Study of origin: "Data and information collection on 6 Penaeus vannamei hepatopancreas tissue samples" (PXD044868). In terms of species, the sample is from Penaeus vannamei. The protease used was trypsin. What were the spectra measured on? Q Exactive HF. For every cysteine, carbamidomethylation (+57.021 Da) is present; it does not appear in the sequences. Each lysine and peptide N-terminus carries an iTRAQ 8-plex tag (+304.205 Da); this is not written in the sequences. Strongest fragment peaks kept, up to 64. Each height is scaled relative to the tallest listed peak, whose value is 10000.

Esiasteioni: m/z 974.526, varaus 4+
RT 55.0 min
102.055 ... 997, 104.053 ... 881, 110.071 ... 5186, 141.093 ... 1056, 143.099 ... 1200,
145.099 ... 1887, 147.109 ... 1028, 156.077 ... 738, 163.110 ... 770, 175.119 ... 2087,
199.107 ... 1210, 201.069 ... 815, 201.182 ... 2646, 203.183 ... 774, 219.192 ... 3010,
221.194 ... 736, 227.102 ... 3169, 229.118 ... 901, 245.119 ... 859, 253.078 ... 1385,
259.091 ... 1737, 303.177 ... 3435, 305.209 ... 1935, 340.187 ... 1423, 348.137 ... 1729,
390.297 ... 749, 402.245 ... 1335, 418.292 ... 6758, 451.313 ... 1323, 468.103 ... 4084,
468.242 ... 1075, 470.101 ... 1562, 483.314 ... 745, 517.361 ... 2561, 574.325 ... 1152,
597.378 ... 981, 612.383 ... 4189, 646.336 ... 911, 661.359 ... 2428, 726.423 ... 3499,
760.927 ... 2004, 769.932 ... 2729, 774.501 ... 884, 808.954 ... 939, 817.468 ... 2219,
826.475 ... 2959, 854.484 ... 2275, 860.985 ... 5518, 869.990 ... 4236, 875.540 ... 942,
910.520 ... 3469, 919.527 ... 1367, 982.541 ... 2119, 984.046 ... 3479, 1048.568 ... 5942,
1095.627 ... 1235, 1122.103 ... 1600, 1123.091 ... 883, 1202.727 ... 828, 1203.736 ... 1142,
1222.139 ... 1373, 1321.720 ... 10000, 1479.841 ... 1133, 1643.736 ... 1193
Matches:
* KLDLDNSGSLSVEEFMSLPELQQNPLVQR | 99%
Modified residues: only the fixed ones
Calculated monoisotopic mass: 3894.0658 Da
Explained intensity: 60%
Backbone bonds with an ion: 17 of 28
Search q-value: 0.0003
Taxon: Penaeus vannamei
Observed mass: 3894.075 Da
Order not shown by the fragments: K1-D3, L4-S9, M16-L18, P19-E20, P25-L26
Labelled peaks:
102.055 ... 997 "imm. E", 104.053 ... 881 "imm. M", 110.071 ... 5186 "?", 141.093 ... 1056 "?", 143.099 ... 1200 "?",
145.099 ... 1887 "?", 147.109 ... 1028 "?", 156.077 ... 738 "?", 163.110 ... 770 "?", 175.119 ... 2087 "y1",
199.107 ... 1210 "PE-CO internal", 201.069 ... 815 "?", 201.182 ... 2646 "?", 203.183 ... 774 "?", 219.192 ... 3010 "?",
221.194 ... 736 "?", 227.102 ... 3169 "PE internal", 229.118 ... 901 "LD internal", 245.119 ... 859 "?", 253.078 ... 1385 "?",
259.091 ... 1737 "EE internal", 303.177 ... 3435 "y2", 305.209 ... 1935 "?", 340.187 ... 1423 "LPE internal", 348.137 ... 1729 "?",
390.297 ... 749 "?", 402.245 ... 1335 "y3", 418.292 ... 6758 "?", 451.313 ... 1323 "?", 468.103 ... 4084 "?",
468.242 ... 1075 "PELQ internal", 470.101 ... 1562 "?", 483.314 ... 745 "b3++", 517.361 ... 2561 "?", 574.325 ... 1152 "?",
597.378 ... 981 "?", 612.383 ... 4189 "y5", 646.336 ... 911 "?", 661.359 ... 2428 "y11++", 726.423 ... 3499 "y6",
760.927 ... 2004 "b9-H2O++", 769.932 ... 2729 "b9++", 774.501 ... 884 "?", 808.954 ... 939 "?", 817.468 ... 2219 "b10-H2O++",
826.475 ... 2959 "b10++", 854.484 ... 2275 "y7", 860.985 ... 5518 "b11-H2O++", 869.990 ... 4236 "b11++", 875.540 ... 942 "?",
910.520 ... 3469 "b12-H2O++", 919.527 ... 1367 "b12++", 982.541 ... 2119 "y8", 984.046 ... 3479 "b13++", 1048.568 ... 5942 "b14++",
1095.627 ... 1235 "y9", 1122.103 ... 1600 "b15++", 1123.091 ... 883 "?", 1202.727 ... 828 "?", 1203.736 ... 1142 "?",
1222.139 ... 1373 "b17-H2O++", 1321.720 ... 10000 "y11", 1479.841 ... 1133 "?", 1643.736 ... 1193 "?"